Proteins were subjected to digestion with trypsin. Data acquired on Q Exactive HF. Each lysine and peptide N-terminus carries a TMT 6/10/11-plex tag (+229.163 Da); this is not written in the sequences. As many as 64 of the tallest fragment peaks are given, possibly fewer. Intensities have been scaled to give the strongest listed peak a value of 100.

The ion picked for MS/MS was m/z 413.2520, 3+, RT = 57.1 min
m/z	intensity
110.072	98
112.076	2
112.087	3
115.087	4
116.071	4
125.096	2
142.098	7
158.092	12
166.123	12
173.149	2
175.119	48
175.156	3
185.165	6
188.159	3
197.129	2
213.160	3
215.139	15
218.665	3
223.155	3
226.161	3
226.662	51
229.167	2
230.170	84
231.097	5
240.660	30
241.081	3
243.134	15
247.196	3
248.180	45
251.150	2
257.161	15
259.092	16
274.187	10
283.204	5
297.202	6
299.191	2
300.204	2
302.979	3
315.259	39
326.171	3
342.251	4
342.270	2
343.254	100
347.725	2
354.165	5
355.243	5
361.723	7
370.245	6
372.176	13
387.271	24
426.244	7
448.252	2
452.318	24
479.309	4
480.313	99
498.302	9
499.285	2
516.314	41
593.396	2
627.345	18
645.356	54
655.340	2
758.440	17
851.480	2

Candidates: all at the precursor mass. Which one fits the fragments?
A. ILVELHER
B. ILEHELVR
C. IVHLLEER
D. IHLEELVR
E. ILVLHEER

Candidate D, IHLEELVR.

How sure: 0.99
Identified fragments: 175.119 y1 | 274.187 y2 | 387.271 y3 | 516.314 y4 | 645.356 y5 | 758.440 y6 | 448.252 y7++ | 343.254 b1 | 480.313 b2 | 240.660 b2++ | 593.396 b3 | 297.202 b3++ | 361.723 b4++ | 851.480 b5 | 426.244 b5++ | 158.092 y1-NH3 | 257.161 y2-NH3 | 370.245 y3-NH3 | 498.302 y4-H2O | 499.285 y4-NH3 | 627.345 y5-H2O | 315.259 a1 | 452.318 a2 | 185.165 internal-LV-CO | 213.160 internal-LV | 215.139 internal-LE-CO | 223.155 internal-HL-CO | 231.097 internal-EE-CO | 241.081 internal-EE-H2O | 243.134 internal-LE | 251.150 internal-HL | 259.092 internal-EE | 354.165 internal-LEE-H2O | 372.176 internal-LEE | 110.072 H immonium | 112.087 R-NH3 immonium | 230.170 tag ion